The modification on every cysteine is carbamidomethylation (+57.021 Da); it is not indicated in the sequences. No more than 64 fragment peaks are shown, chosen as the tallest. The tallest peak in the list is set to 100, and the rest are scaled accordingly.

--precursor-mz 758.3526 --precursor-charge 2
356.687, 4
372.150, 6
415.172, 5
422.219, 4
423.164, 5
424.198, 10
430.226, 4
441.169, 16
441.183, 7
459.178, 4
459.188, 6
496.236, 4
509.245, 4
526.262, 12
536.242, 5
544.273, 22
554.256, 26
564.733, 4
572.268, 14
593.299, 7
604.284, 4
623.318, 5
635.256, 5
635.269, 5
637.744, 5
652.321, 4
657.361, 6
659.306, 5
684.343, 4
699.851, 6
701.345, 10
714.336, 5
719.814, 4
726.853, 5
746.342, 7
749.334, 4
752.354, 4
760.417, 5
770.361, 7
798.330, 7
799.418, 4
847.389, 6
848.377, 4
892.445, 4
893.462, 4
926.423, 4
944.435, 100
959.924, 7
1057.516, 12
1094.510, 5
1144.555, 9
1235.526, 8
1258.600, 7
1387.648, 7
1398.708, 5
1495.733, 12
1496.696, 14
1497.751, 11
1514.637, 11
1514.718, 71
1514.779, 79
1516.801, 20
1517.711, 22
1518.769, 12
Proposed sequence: AGEGGSIPTSYADYK
Confidence: 99%
Theoretical neutral mass: 1514.6889 Da
Explained intensity: 39%
Precursor neutral mass: 1514.691 Da
Explained peaks:
356.687, 4 [?]
372.150, 6 [b5]
415.172, 5 [?]
422.219, 4 [?]
423.164, 5 [?]
424.198, 10 [y7^2+]
430.226, 4 [?]
441.169, 16 [b6-H2O]
441.183, 7 [?]
459.178, 4 [?]
459.188, 6 [b6]
496.236, 4 [y4]
509.245, 4 [?]
526.262, 12 [?]
536.242, 5 [?]
544.273, 22 [a7]
554.256, 26 [b7-H2O]
564.733, 4 [?]
572.268, 14 [b7]
593.299, 7 [?]
604.284, 4 [?]
623.318, 5 [?]
635.256, 5 [?]
635.269, 5 [int(PTSYAD)]
637.744, 5 [?]
652.321, 4 [?]
657.361, 6 [?]
659.306, 5 [y5]
684.343, 4 [?]
699.851, 6 [?]
701.345, 10 [?]
714.336, 5 [?]
719.814, 4 [?]
726.853, 5 [?]
746.342, 7 [y6]
749.334, 4 [precursor-H2O^2+]
752.354, 4 [b9-H2O]
760.417, 5 [?]
770.361, 7 [b9]
798.330, 7 [?]
799.418, 4 [?]
847.389, 6 [y7]
848.377, 4 [?]
892.445, 4 [?]
893.462, 4 [?]
926.423, 4 [y8-H2O]
944.435, 100 [y8]
959.924, 7 [?]
1057.516, 12 [y9]
1094.510, 5 [?]
1144.555, 9 [y10]
1235.526, 8 [?]
1258.600, 7 [y12]
1387.648, 7 [y13]
1398.708, 5 [?]
1495.733, 12 [?]
1496.696, 14 [?]
1497.751, 11 [?]
1514.637, 11 [?]
1514.718, 71 [?]
1514.779, 79 [?]
1516.801, 20 [?]
1517.711, 22 [?]
1518.769, 12 [?]

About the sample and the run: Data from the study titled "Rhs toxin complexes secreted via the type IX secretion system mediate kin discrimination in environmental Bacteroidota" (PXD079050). The sample originates from Chryseobacterium nematophagum. Sample details: material: culture supernatant (secreted proteins); genotype: wild type; time: overnight culture; extract: TCA precipitation. Proteins were proteolysed with trypsin. The data come from timsTOF HT.